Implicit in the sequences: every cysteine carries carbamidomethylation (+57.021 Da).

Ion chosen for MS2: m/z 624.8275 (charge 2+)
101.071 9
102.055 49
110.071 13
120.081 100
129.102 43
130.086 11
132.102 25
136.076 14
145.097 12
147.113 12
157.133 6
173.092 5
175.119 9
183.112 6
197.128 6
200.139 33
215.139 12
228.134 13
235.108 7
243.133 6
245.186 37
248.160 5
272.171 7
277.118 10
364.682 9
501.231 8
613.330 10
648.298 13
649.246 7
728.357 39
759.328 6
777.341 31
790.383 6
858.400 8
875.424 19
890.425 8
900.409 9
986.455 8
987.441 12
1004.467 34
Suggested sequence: NLKQEDFELL
Probability correct: 0.99
Modified residues: none; Formula: C56H89N13O19; Monoisotopic mass: 1247.6398 Da; Precursor mass error: +0.5 ppm; Bonds covered: 6 of 9; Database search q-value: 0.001; Measured neutral mass: 1247.640 Da; Cleavage: one end was not made by the enzyme; Residues the ladder does not order: N1-L2, K3-E5
Explained peaks: 132.102 = y1+, 245.186 = y2+, 228.134 = b2+, 613.330 = b5+, 728.357 = b6+, 364.682 = b6++, 875.424 = b7+, 1004.467 = b8+, 858.400 = b7-NH3+, 986.455 = b8-H2O+, 987.441 = b8-NH3+, 200.139 = a2+, 215.139 = EL-CO internal, 243.133 = EL internal, 277.118 = FE internal, 501.231 = KQED internal, 101.071 = imm(Q), 102.055 = imm(E), 120.081 = imm(F)

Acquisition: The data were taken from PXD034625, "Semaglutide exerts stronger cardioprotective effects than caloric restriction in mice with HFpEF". Sample: Mus musculus. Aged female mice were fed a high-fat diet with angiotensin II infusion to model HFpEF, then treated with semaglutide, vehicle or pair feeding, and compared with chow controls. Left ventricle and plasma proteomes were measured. Recorded for this sample: material: blood plasma. Digestion enzyme: trypsin. Fragmented using HCD.